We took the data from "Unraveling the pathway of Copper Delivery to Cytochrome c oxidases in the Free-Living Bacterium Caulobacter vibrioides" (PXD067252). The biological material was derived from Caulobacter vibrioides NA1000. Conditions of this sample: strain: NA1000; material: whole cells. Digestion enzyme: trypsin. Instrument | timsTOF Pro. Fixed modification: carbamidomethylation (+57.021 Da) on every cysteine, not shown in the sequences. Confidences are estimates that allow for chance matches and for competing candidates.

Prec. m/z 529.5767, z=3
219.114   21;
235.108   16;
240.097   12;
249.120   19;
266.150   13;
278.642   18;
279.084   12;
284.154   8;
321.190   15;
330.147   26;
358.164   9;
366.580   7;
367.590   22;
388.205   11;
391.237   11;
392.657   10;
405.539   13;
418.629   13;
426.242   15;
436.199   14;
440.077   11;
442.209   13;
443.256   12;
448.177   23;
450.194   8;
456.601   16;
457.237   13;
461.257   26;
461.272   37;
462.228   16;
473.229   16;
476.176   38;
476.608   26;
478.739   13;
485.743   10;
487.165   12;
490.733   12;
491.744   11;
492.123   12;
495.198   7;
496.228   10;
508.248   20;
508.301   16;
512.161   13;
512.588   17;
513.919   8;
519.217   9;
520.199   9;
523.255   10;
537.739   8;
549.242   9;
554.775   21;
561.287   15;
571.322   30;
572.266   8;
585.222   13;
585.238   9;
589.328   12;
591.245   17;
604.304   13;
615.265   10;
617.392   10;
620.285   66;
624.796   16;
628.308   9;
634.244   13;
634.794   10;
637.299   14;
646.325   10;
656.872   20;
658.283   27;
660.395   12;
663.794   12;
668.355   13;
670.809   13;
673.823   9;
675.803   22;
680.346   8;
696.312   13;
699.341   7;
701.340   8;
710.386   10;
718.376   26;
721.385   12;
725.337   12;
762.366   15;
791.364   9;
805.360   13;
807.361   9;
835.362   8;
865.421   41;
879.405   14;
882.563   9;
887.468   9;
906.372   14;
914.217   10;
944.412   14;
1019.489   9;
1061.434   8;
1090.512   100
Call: M(ox)VTMQDFEQAKDK
Confidence: very strong
Elemental formula: C66H107N17O24S2 | Theoretical neutral mass: 1585.7116 Da | Error: -2.1 ppm | Matched intensity: 30% | Bond coverage: 7 of 12 | Protein's organism: Caulobacter vibrioides | Residues the ladder does not order: M1-V2, D6-F7, A10-K13
Explained peaks: 219.11 a2, 330.15 b3-H2O, 443.26 y4-H2O, 457.24 int. EQAK, 461.27 y4, 476.18 int. TMQD, 490.73 y8++, 520.20 int. QDFE, 554.78 y9++, 571.32 y5-H2O, 589.33 y5, 620.29 y10++, 658.28 b6-CH4SO, 670.81 y11++, 701.34 y6-NH3, 718.38 y6, 1090.51 y9-H2O